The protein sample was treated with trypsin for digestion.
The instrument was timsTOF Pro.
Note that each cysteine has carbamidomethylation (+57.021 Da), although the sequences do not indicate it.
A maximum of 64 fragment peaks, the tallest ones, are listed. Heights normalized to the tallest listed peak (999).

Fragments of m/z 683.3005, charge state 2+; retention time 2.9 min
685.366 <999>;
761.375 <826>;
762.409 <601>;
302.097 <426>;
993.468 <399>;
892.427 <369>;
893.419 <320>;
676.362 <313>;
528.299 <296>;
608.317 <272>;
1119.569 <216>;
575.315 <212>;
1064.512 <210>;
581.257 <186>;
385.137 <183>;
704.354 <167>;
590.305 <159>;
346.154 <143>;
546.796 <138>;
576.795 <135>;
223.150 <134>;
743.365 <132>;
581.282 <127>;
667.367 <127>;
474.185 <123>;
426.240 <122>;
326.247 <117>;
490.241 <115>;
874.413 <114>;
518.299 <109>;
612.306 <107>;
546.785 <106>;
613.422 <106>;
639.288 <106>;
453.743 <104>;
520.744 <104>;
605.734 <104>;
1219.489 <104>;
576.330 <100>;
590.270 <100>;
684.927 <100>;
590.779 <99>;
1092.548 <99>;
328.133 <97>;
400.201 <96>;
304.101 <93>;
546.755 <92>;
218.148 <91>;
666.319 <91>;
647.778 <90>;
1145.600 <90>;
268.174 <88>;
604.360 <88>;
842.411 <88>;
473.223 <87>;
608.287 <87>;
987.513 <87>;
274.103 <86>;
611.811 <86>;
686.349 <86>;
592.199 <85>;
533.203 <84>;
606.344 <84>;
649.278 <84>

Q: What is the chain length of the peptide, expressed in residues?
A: Its length is 14 residues.

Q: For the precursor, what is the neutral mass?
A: 1364.586 Da. Working: subtract the proton mass 1.00728 from the m/z, then multiply by 2.

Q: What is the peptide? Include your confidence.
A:
1) ADDATMGEGGDKAK: high

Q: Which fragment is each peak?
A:
y2: 218.148
a3: 274.103
b3: 302.097
b5: 474.185
y5: 518.299
y6: 575.315
y12-H2O 2+: 581.257
y12 2+: 590.270
y13 2+: 647.778
y7-H2O: 686.349
y7: 704.354
y8-H2O: 743.365
y8: 761.375
y9-H2O: 874.413
y9: 892.427
y10: 993.468
y11: 1064.512
b13: 1219.489

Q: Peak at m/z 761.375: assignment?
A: m/z 761.375 is due to y8, that is, the last 8 residues (GEGGDKAK), charge 1+.

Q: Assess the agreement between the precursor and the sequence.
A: Calc. m/z 683.3012, error -1.0 ppm.

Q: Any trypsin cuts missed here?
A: The enzyme failed to cut after K12, giving a count of 1.